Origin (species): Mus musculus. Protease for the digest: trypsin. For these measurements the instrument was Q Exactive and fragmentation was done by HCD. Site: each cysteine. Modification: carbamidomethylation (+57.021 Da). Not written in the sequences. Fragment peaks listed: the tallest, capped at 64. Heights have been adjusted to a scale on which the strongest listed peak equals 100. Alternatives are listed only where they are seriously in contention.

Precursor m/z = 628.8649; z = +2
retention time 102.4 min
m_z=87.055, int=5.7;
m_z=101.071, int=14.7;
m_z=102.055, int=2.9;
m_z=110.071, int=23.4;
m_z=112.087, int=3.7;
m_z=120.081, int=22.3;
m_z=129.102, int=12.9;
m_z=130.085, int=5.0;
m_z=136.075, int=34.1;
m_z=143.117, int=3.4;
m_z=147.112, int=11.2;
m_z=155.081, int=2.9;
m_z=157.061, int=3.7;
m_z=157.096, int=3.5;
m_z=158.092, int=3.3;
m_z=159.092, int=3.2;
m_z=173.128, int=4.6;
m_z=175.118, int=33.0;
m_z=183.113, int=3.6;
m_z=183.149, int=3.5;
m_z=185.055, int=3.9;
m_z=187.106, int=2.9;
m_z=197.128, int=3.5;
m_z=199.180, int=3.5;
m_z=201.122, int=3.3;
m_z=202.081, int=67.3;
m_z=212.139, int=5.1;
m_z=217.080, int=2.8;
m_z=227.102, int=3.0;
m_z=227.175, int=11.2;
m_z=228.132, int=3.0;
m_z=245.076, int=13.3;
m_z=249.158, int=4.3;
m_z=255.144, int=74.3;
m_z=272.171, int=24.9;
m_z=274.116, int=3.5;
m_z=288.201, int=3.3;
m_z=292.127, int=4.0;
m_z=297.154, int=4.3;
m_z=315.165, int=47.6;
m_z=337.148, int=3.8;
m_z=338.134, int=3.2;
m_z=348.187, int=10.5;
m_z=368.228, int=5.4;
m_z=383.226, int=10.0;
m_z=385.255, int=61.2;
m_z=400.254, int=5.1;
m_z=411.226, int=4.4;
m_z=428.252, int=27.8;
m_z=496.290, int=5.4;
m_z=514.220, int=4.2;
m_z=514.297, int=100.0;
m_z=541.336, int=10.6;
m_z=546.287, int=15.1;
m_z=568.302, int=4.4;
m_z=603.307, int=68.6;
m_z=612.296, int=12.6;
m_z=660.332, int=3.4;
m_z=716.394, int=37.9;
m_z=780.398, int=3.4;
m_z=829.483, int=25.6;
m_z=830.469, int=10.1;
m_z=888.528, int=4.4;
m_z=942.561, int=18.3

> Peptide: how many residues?
Residue count: 13.

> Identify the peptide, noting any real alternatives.
SNILLLGPTGSGK [0.99]

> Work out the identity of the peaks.
87.06 imm(N) | 129.10 y1-H2O | 130.09 y1-NH3 | 147.11 y1 | 185.06 b2-NH3 | 187.11 y2-NH3 | 202.08 b2 | 297.15 b3-H2O | 315.17 b3 | 348.19 y4 | 400.25 a4 | 411.23 b4-NH3 | 428.25 b4 | 541.34 b5 | 546.29 y6 | 603.31 y7 | 716.39 y8 | 829.48 y9 | 942.56 y10

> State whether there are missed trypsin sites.
The peptide contains none.

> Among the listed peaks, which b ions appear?
b2, b3, b4 and b5.

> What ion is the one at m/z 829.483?
Peak at m/z 829.483, assigned y9: the last 9 residues (LLGPTGSGK), charge 1+.

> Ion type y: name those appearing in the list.
y1, y4, y6, y7, y8, y9 and y10.